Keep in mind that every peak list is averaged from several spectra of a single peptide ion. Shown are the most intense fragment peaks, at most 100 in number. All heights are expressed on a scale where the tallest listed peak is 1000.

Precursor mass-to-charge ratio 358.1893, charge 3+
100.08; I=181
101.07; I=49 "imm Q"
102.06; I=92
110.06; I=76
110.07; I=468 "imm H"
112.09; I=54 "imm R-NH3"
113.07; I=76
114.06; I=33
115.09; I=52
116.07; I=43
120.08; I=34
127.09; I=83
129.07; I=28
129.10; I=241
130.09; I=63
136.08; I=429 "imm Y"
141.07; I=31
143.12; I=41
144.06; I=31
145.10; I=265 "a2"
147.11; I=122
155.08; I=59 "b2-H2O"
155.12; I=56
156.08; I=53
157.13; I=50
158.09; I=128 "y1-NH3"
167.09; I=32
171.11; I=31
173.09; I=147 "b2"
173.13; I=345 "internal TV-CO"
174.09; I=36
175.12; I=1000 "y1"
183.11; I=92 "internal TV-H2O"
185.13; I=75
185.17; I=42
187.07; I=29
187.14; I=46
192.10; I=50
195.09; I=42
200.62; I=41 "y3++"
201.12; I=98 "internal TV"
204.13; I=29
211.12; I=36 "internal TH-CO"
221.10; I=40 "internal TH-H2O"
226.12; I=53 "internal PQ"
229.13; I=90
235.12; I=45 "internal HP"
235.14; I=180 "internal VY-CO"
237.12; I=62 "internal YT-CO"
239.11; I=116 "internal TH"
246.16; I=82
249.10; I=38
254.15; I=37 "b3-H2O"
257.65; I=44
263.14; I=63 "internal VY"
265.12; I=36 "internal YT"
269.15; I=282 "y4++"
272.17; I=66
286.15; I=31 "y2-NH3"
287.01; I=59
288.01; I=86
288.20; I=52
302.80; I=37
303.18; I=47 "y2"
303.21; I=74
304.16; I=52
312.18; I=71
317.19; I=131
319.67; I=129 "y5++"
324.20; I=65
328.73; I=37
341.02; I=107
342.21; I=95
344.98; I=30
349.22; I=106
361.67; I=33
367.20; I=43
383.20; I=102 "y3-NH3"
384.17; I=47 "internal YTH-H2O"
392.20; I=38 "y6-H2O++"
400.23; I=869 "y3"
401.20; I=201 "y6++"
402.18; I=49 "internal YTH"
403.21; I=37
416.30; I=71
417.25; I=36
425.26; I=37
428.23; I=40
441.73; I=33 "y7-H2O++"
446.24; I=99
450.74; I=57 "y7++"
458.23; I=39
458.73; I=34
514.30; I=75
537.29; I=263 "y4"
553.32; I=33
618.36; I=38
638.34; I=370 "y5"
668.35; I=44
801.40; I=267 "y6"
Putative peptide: ATVYTHPQR 99%
Monoisotopic mass: 1071.5461 Da | Bonds covered: 7 of 8 | Protein's organism: Escherichia coli

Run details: Sample origin: Escherichia coli. Dissociation method: HCD.